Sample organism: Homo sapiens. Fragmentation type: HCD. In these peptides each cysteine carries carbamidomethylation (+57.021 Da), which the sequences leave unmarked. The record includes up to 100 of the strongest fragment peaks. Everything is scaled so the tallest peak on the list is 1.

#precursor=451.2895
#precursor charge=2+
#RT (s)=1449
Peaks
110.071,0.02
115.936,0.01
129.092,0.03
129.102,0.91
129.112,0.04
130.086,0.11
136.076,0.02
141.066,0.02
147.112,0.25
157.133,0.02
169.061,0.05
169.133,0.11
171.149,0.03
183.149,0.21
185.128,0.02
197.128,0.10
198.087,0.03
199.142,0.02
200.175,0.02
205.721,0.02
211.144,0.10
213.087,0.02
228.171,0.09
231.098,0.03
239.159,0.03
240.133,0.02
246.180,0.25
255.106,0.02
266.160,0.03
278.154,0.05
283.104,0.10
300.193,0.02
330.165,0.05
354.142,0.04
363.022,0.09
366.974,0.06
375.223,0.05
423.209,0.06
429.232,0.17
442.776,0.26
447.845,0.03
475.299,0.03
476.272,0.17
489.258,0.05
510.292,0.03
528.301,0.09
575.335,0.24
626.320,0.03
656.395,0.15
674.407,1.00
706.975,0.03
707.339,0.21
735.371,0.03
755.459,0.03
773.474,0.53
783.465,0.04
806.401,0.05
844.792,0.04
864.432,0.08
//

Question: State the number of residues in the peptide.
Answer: Its length is 8 residues.

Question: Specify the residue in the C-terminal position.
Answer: Residue: lysine (K).

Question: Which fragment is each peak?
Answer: 147.112 is y1 +K, 246.180 is y2 +V, 375.223 is y3 +E, 476.272 is y4 +T, 575.335 is y5 +V, 674.407 is y6 +V, 773.474 is y7 +V, 228.171 is b2 +KV, 656.395 is b6, 755.459 is b7 +V, 129.102 is y1-H2O, 130.086 is y1-NH3, 211.144 is b2-NH3, 200.175 is a2, 442.776 is p-NH3 2+, 171.149 is int VV-CO, 199.142 is int VV, 213.087 is int TE-H2O, 231.098 is int TE, 300.193 is int VVT, 330.165 is int VTE, 429.232 is int VVTE

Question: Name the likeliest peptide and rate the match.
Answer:
1) KVVVTEVK (confidence 0.99)

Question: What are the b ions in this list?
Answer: b2, b6 and b7.

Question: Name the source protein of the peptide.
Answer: Nuclear pore complex protein Nup50 (NUP50, Q9UKX7), residues 346 to 353.